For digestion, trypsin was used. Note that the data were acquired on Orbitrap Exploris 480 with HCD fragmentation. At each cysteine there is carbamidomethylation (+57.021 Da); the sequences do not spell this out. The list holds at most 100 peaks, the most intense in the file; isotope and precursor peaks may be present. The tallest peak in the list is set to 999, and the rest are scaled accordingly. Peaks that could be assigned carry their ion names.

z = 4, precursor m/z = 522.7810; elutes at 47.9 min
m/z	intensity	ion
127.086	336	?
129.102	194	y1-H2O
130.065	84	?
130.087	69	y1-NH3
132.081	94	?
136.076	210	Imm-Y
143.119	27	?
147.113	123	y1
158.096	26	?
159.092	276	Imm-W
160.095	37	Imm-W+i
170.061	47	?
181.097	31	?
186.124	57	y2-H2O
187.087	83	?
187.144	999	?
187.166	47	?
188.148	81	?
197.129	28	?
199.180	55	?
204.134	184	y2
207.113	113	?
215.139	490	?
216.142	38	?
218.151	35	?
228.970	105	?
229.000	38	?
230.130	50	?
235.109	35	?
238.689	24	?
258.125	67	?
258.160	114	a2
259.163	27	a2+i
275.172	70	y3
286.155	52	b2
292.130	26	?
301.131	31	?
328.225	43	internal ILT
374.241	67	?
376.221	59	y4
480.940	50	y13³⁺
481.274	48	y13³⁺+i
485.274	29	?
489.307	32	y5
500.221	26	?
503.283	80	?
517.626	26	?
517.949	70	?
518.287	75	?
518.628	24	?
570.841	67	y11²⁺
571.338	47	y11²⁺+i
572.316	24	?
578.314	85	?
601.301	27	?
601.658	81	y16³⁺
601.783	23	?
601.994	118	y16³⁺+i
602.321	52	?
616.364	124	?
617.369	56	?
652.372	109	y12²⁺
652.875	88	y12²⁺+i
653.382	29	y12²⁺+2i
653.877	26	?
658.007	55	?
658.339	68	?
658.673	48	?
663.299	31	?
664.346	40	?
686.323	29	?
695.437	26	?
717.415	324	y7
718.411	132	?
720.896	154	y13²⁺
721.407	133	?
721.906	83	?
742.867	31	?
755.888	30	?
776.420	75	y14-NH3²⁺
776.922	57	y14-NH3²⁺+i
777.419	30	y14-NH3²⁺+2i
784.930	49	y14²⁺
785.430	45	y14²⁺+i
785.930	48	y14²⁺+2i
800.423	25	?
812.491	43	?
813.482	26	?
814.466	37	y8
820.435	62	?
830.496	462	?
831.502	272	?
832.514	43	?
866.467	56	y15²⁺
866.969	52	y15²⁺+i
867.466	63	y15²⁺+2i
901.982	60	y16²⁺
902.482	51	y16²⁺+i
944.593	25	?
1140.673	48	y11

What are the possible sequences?
* VWAYQHYGIRPDILTAGK (99%)

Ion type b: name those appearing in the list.
b2.

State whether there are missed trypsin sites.
No, none.

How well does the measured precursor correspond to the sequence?
The m/z should be 522.7811 in theory, so the error is -0.2 ppm.

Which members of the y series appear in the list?
y1, y2, y3, y4, y5, y7, y8, y11, y12, y13, y14, y15 and y16.